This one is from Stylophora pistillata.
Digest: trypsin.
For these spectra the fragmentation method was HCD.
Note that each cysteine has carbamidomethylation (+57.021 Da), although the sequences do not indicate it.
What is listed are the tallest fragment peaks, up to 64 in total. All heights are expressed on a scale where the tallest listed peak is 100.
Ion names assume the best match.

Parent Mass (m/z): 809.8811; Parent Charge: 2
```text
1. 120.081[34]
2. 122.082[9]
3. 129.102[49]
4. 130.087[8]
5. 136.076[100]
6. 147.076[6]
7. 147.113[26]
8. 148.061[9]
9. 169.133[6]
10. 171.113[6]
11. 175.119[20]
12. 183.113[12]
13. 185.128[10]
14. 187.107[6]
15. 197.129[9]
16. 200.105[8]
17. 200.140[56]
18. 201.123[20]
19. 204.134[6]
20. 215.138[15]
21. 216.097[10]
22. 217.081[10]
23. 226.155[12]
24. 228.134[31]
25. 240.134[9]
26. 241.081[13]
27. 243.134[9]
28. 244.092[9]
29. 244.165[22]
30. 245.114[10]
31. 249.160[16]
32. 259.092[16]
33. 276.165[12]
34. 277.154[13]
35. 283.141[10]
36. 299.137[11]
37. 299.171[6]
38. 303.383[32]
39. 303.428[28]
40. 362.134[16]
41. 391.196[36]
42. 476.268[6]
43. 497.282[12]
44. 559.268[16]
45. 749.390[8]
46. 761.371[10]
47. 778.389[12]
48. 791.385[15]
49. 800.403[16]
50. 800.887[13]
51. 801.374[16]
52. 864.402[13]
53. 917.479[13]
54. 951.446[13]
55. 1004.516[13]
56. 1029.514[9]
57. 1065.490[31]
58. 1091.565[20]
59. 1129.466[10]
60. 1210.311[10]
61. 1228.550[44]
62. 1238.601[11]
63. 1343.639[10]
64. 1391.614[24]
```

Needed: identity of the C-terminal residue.
Lysine (K).

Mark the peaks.
y1 (147.11) | y4 (476.27) | y6 (749.39) | y7 (864.40) | y8 (951.45) | y9 (1065.49) | y10 (1228.55) | y11 (1391.61) | b2 (228.13) | b3 (391.20) | y1-H2O (129.10) | y1-NH3 (130.09) | a2 (200.14) | immonium Y (136.08)

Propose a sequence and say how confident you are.
NLYYNSDCIESIK - good